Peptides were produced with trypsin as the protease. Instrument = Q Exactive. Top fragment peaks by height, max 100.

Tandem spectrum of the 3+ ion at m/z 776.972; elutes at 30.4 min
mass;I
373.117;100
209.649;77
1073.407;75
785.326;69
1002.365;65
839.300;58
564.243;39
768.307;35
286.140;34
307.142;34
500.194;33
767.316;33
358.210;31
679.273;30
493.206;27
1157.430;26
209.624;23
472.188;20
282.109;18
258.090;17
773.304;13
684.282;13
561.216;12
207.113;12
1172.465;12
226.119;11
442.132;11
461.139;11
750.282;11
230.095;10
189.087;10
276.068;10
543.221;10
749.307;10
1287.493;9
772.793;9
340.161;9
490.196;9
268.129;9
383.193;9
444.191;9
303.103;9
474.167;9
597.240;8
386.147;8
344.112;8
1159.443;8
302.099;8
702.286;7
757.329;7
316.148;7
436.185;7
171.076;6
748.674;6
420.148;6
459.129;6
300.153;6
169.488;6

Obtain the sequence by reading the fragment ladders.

Converting the precursor at m/z 776.972 (3+) to neutral mass gives 2327.894 Da.

Start at 19.018 (water plus a proton) and follow the y series from the C-terminus:
y2 307.142: +288.124 = a gap, perhaps C(+57.02) + K
y3 436.185: +129.043 = E
y4 493.206: +57.021 = G
y5 564.243: +71.037 = A
y6 679.273: +115.030 = D
y7 839.300: +160.027 = C(+57.02)
y8 1002.365: +163.065 = Y
y9 1073.407: +71.042 = A
y10 1172.465: +99.058 = V
y11 1287.493: +115.028 = D
Intact peptide (MH+) less the final y ion: 1041.41 = an open gap

b ladder, read from the N-terminal end, beginning with a proton (1.007):
b2 258.090: +257.083 = a gap, perhaps C(+57.02) + P, or E + Q
b3 386.147: +128.057 = Q
b4 500.194: +114.047 = N
b5 597.240: +97.046 = P
b6 684.282: +87.042 = S
b7 785.326: +101.044 = T
b? 1157.430: +372.104 = an open gap

Across the two ladders, b 785.326 to the complement of y 1287.493: 257.09 = a gap, perhaps C(+57.02) + P, or E + Q

Combined: {257.083}QNPST{257.09}DVAYC[Carbamidomethyl]DAGE{288.124}. These steps give only the mass of each gap.

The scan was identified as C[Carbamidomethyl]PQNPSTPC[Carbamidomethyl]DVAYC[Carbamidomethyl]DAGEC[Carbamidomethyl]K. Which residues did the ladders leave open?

Gap 257.083 -> C[Carbamidomethyl]P (257.083)
Gap 257.09 -> PC[Carbamidomethyl] (257.083)
Gap 288.124 -> C[Carbamidomethyl]K (288.126)
The peptide's calculated mass is 2327.892 Da.

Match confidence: confident
Fragment ions: 171.076 internal ST-18 | 189.087 internal ST | 226.119 internal PQ | 230.095 a(2) | 258.090 b(2) | 268.129 internal PST-18 | 286.140 internal PST | 307.142 y(2) | 340.161 internal PQN | 373.117 internal PC[Carbamidomethyl]D | 383.193 internal PSTP | 386.147 b(3) | 420.148 y(7)^2 | 436.185 y(3) | 472.188 internal PC[Carbamidomethyl]DV | 474.167 internal TPC[Carbamidomethyl]D | 493.206 y(4) | 500.194 b(4) | 543.221 internal PSTPC[Carbamidomethyl] | 564.243 y(5) | 597.240 b(5) | 679.273 y(6) | 684.282 b(6) | 757.329 a(7) | 767.316 b(7)-18 | 772.793 y(13)^2 | 785.326 b(7) | 839.300 y(7) | 1002.365 y(8) | 1073.407 y(9) | 1157.430 b(10) | 1172.465 y(10) | 1287.493 y(11)